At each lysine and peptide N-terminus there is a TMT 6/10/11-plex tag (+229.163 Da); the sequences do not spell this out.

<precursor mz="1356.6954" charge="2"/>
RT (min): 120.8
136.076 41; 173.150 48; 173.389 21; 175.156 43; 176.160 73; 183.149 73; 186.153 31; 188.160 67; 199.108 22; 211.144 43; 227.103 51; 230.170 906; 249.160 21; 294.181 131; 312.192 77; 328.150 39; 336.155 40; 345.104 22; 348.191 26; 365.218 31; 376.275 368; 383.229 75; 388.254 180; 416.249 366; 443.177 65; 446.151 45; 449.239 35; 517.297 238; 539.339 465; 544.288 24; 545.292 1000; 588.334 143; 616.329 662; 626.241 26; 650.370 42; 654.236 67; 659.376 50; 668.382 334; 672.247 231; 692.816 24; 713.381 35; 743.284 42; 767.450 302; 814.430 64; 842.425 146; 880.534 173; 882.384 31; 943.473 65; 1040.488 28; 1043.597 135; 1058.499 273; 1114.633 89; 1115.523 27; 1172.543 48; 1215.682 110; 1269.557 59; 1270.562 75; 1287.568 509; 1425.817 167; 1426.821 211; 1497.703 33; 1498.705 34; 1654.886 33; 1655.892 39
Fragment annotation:
y1 +K 376.28
y2 +Y 539.34
y3 +E 668.38
y4 +V 767.45
y5 +I 880.53
y6 +Y 1043.60
y7 +A 1114.63
y8 +T 1215.68
y10 +PI 1425.82
y13 +GGD 1654.89
b1 +W 416.25
b2 +E 545.29
b3 +A 616.33
b4 +P 713.38
b5 +E 842.43
b6 +T 943.47
b7 +D 1058.50
b8 +G 1115.52
b9 +G 1172.54
b10 +D 1287.57
b12 +PI 1497.70
y3-H2O 650.37
b7-H2O 1040.49
b10-H2O 1269.56
a1 388.25
a2 517.30
a3 588.33
a5 814.43
int(PI-CO) 183.15
int(PE-CO) 199.11
int(PI) 211.14
int(PE) 227.10
int(PIT-H2O) 294.18
int(PIT) 312.19
int(PET) 328.15
int(TAY) 336.16
int(DGGD) 345.10
int(AYI) 348.19
int(PITA) 383.23
int(PETD) 443.18
int(ITAY) 449.24
int(PITAYI) 659.38
imm Y 136.08
intact tag 230.17
b10-H2O 13C 1270.56
y10 13C 1426.82
b12 13C 1498.71
y13 13C 1655.89
Potential peptides:
- WEAPETDGGDPITAYIVEYK (prob. 99%)
PTMs: only the fixed ones | Chemical formula: C119[13C]8H188N24[15N]2O39 | Monoisotopic mass: 2711.3736 Da | Bonds covered: 18 of 19 | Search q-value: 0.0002 | Neutral mass: 2711.376 Da

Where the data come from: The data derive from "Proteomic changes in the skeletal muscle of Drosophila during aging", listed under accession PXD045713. Species sampled: Drosophila melanogaster. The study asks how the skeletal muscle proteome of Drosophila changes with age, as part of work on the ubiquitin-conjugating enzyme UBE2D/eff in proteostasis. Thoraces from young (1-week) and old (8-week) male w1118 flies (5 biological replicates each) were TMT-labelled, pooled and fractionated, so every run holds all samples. Experimental condition: run type: fraction series; strain: w1118; material: thorax (skeletal muscle), male; mixed conditions: age 1 week and 8 weeks; fraction: 15. Digestion of the proteins employed trypsin. Mass spectrometer Orbitrap Fusion, fragmentation HCD.